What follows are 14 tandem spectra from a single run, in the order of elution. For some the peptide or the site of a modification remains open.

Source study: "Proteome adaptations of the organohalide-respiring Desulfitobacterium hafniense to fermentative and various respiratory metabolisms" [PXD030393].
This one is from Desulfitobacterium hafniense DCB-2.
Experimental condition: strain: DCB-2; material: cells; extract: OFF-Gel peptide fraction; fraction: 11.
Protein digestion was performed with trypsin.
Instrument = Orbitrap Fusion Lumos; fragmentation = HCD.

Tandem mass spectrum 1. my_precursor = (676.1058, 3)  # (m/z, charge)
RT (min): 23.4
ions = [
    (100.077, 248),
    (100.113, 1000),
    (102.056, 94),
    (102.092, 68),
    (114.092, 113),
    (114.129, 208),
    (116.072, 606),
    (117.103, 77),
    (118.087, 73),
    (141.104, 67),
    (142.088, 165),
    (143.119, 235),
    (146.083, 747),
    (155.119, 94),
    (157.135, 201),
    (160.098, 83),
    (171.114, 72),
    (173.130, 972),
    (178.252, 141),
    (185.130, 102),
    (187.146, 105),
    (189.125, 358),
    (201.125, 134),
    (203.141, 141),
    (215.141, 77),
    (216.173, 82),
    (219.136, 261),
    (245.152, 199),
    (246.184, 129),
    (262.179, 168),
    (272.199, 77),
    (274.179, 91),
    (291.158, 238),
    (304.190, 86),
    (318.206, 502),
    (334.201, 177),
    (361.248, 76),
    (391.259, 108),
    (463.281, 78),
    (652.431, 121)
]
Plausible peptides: unassigned

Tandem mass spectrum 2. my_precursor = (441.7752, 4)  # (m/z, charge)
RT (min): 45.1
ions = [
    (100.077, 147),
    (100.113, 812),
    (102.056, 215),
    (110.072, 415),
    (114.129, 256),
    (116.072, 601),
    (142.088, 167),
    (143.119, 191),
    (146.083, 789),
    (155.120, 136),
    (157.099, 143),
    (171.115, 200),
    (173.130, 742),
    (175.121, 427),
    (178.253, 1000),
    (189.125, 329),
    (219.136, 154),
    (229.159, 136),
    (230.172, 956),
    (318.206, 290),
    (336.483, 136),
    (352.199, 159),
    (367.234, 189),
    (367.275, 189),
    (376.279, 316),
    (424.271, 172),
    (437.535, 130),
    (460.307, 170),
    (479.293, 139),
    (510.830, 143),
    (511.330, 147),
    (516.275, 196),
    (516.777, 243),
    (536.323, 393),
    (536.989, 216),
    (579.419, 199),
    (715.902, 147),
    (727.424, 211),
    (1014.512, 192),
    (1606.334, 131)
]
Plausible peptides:
1. [+229.1629]-ARAESTADK[+229.1629]K[+229.1629] 75%
Annotation:
m/z 230.172: cleaved tag
m/z 376.279: y1
m/z 516.777: b8^2+ isotope
m/z 102.056: immonium E
m/z 516.275: b8^2+
m/z 1014.512: b8-NH3
m/z 367.275: y2^2+
m/z 460.307: y4^2+
m/z 511.330: y5^2+ isotope
m/z 510.830: y5^2+
m/z 229.159: b2^2+

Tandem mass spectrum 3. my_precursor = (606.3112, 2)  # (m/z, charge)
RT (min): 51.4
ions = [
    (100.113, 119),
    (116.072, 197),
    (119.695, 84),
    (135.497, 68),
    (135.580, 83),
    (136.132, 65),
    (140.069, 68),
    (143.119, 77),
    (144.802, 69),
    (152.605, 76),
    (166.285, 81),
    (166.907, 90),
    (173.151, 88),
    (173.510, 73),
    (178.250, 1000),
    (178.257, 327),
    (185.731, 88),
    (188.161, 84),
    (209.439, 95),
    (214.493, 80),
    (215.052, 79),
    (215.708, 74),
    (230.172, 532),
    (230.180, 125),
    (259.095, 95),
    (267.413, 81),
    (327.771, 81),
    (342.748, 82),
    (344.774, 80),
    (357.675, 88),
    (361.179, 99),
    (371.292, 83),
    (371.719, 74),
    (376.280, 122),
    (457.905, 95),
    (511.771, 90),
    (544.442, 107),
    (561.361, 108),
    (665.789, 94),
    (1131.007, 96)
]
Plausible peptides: no reliable match

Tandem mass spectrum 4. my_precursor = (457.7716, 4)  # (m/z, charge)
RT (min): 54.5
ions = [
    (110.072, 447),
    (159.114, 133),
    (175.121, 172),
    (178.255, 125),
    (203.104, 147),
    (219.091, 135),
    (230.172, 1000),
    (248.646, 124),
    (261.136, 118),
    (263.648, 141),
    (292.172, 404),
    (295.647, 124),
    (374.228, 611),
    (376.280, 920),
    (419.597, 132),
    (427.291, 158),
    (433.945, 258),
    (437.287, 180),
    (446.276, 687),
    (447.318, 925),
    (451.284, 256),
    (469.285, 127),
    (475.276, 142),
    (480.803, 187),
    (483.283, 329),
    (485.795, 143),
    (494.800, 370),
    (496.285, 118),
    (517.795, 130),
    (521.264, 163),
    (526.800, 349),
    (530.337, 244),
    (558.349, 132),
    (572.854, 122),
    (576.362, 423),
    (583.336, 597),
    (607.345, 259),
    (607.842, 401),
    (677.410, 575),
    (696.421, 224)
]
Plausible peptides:
1. [+229.1629]-SGM[+15.9949]SK[+229.1629]SVTEAK[+229.1629] 99%
Modifications: a TMT 6/10/11-plex tag on the N-terminus, oxidation on M3, a TMT 6/10/11-plex tag on K5 and a TMT 6/10/11-plex tag on K11 | Calculated mass: 1827.0380 Da | Matched intensity: 45% | Bond coverage: 8 of 10 | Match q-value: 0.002 | Protein: Pyruvate:ferredoxin oxidoreductase (Dhaf_0054, B8FY18) | Organism: Desulfitobacterium hafniense | Stretches of unproven order: S1-G2, S4-K5
Annotation:
m/z 230.172: cleaved tag
m/z 447.318: y2
m/z 376.280: y1
m/z 374.228: b2
m/z 677.410: y4
m/z 576.362: y3
m/z 526.800: b6^2+
m/z 483.283: b5^2+
m/z 521.264: b3
m/z 558.349: y3-H2O
m/z 517.795: b6-H2O^2+

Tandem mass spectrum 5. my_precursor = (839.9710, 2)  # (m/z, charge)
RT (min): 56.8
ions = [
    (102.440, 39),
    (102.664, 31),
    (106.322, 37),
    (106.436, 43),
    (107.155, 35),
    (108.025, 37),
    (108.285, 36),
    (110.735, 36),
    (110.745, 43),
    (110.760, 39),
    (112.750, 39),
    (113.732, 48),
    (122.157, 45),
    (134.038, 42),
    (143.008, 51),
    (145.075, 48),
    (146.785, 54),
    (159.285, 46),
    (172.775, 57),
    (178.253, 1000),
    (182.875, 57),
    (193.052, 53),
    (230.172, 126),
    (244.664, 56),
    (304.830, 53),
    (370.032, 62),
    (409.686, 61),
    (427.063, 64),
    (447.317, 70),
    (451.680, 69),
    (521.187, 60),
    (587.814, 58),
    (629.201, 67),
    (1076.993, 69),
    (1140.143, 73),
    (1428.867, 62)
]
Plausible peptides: no peptide assigned

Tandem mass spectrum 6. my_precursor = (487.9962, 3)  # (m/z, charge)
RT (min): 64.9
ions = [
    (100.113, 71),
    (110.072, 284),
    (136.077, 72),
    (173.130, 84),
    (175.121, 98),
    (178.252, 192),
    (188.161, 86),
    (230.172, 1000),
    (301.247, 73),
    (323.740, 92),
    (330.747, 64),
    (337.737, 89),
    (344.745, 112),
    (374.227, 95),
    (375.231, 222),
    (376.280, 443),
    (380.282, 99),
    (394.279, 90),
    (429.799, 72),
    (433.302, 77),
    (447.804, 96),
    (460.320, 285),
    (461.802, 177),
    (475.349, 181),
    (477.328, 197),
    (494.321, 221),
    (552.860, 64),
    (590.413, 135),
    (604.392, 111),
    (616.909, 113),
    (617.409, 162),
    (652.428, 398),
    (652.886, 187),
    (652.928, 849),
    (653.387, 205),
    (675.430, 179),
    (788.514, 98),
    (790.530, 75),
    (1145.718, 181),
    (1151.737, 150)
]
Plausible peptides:
1. [+229.1629]-SK[+229.1629]IAEVK[+229.1629] 65%
2. [+229.1629]-K[+229.1629]SLAEVK[+229.1629] 25%
Annotation under the best match:
m/z 230.172: cleaved tag
m/z 376.280: y1
m/z 494.321: b5^2+
m/z 475.349: y2
m/z 675.430: y4
m/z 604.392: y3
m/z 788.514: y5
m/z 394.279: b3^2+
m/z 337.737: b2^2+
m/z 429.799: b4^2+

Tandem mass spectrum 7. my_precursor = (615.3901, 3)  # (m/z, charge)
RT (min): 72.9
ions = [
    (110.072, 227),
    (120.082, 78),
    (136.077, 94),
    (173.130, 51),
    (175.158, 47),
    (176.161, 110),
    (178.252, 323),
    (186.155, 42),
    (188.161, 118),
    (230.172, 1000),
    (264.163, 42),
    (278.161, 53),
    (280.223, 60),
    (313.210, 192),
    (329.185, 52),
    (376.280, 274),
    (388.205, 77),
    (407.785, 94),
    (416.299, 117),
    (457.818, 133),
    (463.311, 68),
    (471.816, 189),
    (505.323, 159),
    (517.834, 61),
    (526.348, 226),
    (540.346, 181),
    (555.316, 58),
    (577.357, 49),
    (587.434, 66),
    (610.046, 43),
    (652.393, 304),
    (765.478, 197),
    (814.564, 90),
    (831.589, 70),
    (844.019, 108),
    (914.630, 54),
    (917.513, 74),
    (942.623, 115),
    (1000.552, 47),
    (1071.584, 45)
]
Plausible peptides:
1. [+229.1629]-K[+229.1629]LNQHLFEK[+229.1629] 98%
Modifications: a TMT 6/10/11-plex tag on the N-terminus, a TMT 6/10/11-plex tag on K1 and a TMT 6/10/11-plex tag on K9 | Calculated mass: 1843.1288 Da | Matched intensity: 56% | Bond coverage: 7 of 8 | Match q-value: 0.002 | Protein: Diguanylate cyclase/phosphodiesterase with PAS/PAC sensor(S) (Dhaf_2313, B8FTB0) | Organism: Desulfitobacterium hafniense | Stretches of unproven order: L2-N3
Annotation:
m/z 230.172: cleaved tag
m/z 652.393: y3
m/z 376.280: y1
m/z 110.072: immonium H
m/z 765.478: y4
m/z 471.816: b4^2+
m/z 540.346: b5^2+
m/z 505.323: y2
m/z 942.623: b4
m/z 407.785: b3^2+
m/z 814.564: b3
m/z 120.082: immonium F
m/z 587.434: b1
m/z 914.630: a4

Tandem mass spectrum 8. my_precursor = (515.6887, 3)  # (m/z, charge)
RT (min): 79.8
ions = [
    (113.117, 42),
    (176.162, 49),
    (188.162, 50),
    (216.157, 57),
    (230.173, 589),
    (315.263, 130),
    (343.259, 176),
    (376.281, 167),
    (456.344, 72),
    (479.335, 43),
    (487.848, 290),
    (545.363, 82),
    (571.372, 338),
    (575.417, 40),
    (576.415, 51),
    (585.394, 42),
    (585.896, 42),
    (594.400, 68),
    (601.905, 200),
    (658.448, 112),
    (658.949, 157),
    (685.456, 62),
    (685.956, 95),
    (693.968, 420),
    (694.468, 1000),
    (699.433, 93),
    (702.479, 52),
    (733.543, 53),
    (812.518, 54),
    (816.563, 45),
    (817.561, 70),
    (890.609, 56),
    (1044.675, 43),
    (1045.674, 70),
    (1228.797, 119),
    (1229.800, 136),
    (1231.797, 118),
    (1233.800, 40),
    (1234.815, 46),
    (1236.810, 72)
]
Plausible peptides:
1. [+229.1629]-IIDQIK[+229.1629]K[+229.1629] 95%
Modifications: a TMT 6/10/11-plex tag on the N-terminus, a TMT 6/10/11-plex tag on K6 and a TMT 6/10/11-plex tag on K7 | Calculated mass: 1544.0270 Da | Matched intensity: 44% | Bond coverage: 6 of 6 | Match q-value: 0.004 | Protein: UspA domain protein (Dhaf_0384, B8G1S8) | Organism: Desulfitobacterium hafniense | Stretches of unproven order: none
Annotation:
m/z 230.173: cleaved tag
m/z 571.372: b3
m/z 487.848: y4^2+
m/z 601.905: y6^2+
m/z 343.259: b1
m/z 376.281: y1
m/z 315.263: a1
m/z 699.433: b4
m/z 545.363: y5^2+
m/z 456.344: b2
m/z 812.518: b5
m/z 733.543: y2
m/z 479.335: y4-NH3^2+
m/z 585.896: b6^2+ isotope
m/z 585.394: b6^2+

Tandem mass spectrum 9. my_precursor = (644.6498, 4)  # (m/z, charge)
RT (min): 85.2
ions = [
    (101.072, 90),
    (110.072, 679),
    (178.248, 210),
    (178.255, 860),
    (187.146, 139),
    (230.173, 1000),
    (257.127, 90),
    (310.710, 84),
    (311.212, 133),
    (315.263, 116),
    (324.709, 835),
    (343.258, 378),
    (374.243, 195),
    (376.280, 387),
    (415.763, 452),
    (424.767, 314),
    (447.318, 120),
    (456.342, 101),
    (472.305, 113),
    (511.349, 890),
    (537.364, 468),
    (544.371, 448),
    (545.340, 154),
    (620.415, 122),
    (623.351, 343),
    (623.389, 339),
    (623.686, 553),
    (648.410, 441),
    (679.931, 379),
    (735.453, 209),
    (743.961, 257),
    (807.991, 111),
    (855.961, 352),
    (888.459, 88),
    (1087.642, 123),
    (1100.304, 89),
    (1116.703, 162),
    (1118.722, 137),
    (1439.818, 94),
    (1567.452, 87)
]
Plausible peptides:
1. [+229.1629]-LPAHVTLQQIGDATK[+229.1629]PAK[+229.1629] 99%
Modifications: a TMT 6/10/11-plex tag on the N-terminus, a TMT 6/10/11-plex tag on K15 and a TMT 6/10/11-plex tag on K18 | Calculated mass: 2574.5466 Da | Matched intensity: 71% | Bond coverage: 13 of 17 | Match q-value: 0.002 | Protein: NADH:flavin oxidoreductase/NADH oxidase (Dhaf_4536, B8FWN9) | Organism: Desulfitobacterium hafniense | Stretches of unproven order: P2-A3, G11-D12, A13-K15
Annotation:
m/z 230.173: cleaved tag
m/z 511.349: b3
m/z 324.709: b4^2+
m/z 110.072: immonium H
m/z 537.364: y6^2+
m/z 415.763: b6-H2O^2+
m/z 544.371: y3
m/z 648.410: b4
m/z 376.280: y1
m/z 679.931: y9^2+
m/z 343.258: b1
m/z 623.389: y8^2+
m/z 424.767: b6^2+
m/z 743.961: y10^2+
m/z 735.453: y10-NH3^2+
m/z 374.243: b5^2+
m/z 545.340: b8^2+
m/z 620.415: a4
m/z 447.318: y2
m/z 315.263: a1
m/z 472.305: b7-H2O^2+
m/z 807.991: y11^2+
m/z 101.072: immonium Q
m/z 257.127: internal QQ

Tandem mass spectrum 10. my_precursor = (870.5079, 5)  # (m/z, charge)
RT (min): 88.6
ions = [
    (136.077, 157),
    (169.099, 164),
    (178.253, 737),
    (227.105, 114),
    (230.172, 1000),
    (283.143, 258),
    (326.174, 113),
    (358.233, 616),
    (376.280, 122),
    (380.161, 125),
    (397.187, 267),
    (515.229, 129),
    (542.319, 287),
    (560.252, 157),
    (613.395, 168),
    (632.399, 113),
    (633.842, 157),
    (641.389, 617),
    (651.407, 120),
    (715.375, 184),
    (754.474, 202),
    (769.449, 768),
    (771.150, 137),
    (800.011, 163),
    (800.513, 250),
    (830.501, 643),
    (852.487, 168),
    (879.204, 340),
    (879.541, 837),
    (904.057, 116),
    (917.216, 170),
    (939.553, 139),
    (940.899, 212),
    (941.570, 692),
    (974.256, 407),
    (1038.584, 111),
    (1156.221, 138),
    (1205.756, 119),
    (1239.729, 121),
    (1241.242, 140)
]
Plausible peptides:
1. [+229.1629]-QPSVQTPANNYVANPEVAK[+229.1629]PADLALNK[+229.1629]PTAANK[+229.1629] 90%
Modifications: a TMT 6/10/11-plex tag on the N-terminus, a TMT 6/10/11-plex tag on K19, a TMT 6/10/11-plex tag on K27 and a TMT 6/10/11-plex tag on K33 | Calculated mass: 4347.4362 Da | Matched intensity: 77% | Bond coverage: 14 of 32 | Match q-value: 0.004 | Protein: Flagellar protein FlaG protein (Dhaf_4190, B8FTV5) | Organism: Desulfitobacterium hafniense | Stretches of unproven order: P2-S3, T6-A8, N9-V12, P15-K19, P20-D22, L23-L25, N26-K27, P28-T29, A30-N32
Annotation:
m/z 230.172: cleaved tag
m/z 879.541: y19^3+ isotope
m/z 769.449: b5
m/z 941.570: y14^2+
m/z 830.501: y6
m/z 641.389: b4
m/z 358.233: b1
m/z 879.204: y19^3+
m/z 542.319: b3
m/z 397.187: internal PANN
m/z 283.143: internal PAN
m/z 800.513: y11^2+ isotope
m/z 940.899: y21^3+
m/z 754.474: internal PEVAK[+229.1629]
m/z 917.216: y20^3+
m/z 613.395: a4
m/z 852.487: b6-H2O
m/z 169.099: internal PA
m/z 800.011: y11^2+
m/z 136.077: immonium Y
m/z 560.252: internal PANNY
m/z 376.280: y1
m/z 651.407: y8^2+
m/z 227.105: internal PE
m/z 632.399: y4
m/z 326.174: internal PEV
m/z 1038.584: b8

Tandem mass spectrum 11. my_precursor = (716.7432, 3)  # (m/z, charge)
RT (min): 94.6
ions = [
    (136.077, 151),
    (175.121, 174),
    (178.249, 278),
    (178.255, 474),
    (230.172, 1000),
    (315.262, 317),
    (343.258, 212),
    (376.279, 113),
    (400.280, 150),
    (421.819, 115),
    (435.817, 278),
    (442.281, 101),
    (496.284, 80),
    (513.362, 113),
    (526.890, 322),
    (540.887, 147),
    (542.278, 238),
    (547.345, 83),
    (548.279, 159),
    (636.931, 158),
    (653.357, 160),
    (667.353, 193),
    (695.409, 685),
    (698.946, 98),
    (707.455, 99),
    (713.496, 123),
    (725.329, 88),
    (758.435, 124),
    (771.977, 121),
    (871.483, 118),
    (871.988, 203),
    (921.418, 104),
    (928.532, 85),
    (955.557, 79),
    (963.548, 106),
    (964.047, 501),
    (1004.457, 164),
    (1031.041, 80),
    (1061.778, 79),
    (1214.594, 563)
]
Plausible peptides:
1. [+229.1629]-IGLK[+229.1629]PIM[+15.9949]YSEFGYR 90%
Modifications: a TMT 6/10/11-plex tag on the N-terminus, a TMT 6/10/11-plex tag on K4 and oxidation on M7 | Calculated mass: 2147.1855 Da | Matched intensity: 51% | Bond coverage: 8 of 13 | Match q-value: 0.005 | Protein: TRAP dicarboxylate transporter, DctP subunit (Dhaf_0368, B8G1R2) | Organism: Desulfitobacterium hafniense | Stretches of unproven order: P5-I6, Y8-E10, F11-Y13
Annotation:
m/z 230.172: cleaved tag
m/z 695.409: p-CH4SO^3+
m/z 1214.594: y10-CH4SO
m/z 315.262: a1
m/z 435.817: b4^2+
m/z 542.278: y4
m/z 343.258: b1
m/z 175.121: y1
m/z 1004.457: y8-CH4SO
m/z 136.077: immonium Y
m/z 400.280: b2
m/z 540.887: b6^2+
m/z 513.362: b3
m/z 921.418: y7

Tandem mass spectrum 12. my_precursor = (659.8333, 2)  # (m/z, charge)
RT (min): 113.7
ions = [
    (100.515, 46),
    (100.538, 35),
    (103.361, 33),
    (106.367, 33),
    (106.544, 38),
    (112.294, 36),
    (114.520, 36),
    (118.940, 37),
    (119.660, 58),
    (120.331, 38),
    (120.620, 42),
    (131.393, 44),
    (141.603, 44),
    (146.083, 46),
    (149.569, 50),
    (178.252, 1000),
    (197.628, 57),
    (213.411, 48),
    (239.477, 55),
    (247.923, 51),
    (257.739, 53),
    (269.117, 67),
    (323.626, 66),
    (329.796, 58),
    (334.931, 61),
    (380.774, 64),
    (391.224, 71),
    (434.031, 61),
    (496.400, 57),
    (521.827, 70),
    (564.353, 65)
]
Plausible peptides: unidentified

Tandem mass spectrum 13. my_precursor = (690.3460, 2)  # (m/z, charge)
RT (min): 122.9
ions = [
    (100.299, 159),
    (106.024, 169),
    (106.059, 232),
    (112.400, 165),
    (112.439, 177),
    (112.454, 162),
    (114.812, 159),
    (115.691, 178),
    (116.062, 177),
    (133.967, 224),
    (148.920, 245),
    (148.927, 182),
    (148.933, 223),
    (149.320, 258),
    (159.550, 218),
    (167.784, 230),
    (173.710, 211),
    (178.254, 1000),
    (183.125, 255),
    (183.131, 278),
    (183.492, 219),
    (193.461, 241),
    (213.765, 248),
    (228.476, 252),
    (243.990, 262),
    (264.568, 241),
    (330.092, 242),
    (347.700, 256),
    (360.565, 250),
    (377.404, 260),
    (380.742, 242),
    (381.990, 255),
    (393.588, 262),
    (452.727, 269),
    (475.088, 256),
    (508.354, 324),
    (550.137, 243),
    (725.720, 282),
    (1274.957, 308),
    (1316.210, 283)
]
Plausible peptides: no reliable match

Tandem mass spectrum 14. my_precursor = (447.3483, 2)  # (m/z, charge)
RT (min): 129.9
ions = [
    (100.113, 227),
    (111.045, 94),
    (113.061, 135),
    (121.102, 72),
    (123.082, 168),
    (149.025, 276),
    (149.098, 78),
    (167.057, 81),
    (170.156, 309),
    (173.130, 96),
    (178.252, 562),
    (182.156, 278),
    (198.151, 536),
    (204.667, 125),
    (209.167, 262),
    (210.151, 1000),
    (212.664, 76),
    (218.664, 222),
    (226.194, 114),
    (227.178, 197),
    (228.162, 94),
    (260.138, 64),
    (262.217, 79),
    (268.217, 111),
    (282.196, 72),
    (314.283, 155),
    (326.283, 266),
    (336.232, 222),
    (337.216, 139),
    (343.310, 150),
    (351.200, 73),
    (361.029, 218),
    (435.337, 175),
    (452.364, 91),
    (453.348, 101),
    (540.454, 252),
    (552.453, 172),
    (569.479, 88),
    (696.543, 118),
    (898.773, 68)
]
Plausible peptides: not identified